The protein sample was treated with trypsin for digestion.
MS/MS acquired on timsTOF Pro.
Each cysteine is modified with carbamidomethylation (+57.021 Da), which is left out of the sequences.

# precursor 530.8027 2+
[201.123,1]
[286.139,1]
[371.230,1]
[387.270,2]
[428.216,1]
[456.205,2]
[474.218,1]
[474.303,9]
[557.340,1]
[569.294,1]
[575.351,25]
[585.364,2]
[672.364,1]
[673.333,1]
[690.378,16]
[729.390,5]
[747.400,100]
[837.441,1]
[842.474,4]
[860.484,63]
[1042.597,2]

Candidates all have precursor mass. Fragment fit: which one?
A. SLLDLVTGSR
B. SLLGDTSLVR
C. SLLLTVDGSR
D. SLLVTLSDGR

Final answer: B, SLLGDTSLVR.

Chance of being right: 99%
Peaks accounted for: 387.270 y3, 474.303 y4, 575.351 y5, 690.378 y6, 747.400 y7, 860.484 y8, 201.123 b2, 371.230 b4, 557.340 y5-18, 672.364 y6-18, 729.390 y7-18, 842.474 y8-18, 569.294 b6-18, 286.139 int LGD